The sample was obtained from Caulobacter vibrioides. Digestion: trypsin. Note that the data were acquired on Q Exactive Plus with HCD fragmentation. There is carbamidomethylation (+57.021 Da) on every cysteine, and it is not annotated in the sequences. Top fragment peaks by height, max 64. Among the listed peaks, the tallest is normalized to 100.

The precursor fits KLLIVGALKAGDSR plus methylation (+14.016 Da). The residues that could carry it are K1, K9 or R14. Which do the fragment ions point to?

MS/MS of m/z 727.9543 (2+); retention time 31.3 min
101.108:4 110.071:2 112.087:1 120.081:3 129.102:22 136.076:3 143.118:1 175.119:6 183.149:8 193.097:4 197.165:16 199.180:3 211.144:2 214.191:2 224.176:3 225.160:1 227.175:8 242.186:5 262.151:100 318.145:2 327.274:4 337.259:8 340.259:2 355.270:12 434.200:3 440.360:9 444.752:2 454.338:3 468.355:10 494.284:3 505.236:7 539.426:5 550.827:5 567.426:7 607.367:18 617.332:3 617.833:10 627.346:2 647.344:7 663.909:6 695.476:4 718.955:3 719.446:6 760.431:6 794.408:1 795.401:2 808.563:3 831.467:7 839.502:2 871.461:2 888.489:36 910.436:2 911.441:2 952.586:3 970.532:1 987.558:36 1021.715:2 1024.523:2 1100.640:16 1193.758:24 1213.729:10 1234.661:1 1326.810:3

The fragment evidence, y2 at 262.151, y5 at 505.236 and b12 at 1193.758, agrees with K9 but not with R14. The observation of y12^2+ at 607.367, y9 at 888.489 and y10 at 987.558 is consistent with K9 and inconsistent with K1. Position of the modification: K9. Written out: KLLIVGALK[Methyl]AGDSR.

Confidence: 90%
Annotated peaks: a1 101.108, immonium R-17 112.087, y1 175.119, internal-LL-28 199.180, a2 214.191, b2-18 224.176, b2-17 225.160, internal-LL 227.175, b2 242.186, y2 262.151, a3 327.274, b3-18 337.259, internal-LLI 340.259, b3 355.270, y4 434.200, a4 440.360, y9^2+ 444.752, b4 468.355, y10^2+ 494.284, y5 505.236, a5 539.426, y11^2+ 550.827, b5 567.426, y12^2+ 607.367, y6 647.344, y13^2+ 663.909, b7 695.476, parent-18^2+ 718.955, parent-17^2+ 719.446, y7 760.431, b8 808.563, y8 831.467, y9-17 871.461, y9 888.489, y10-17 970.532, y10 987.558, b10 1021.715, y11 1100.640, b12 1193.758, y12 1213.729, y13 1326.810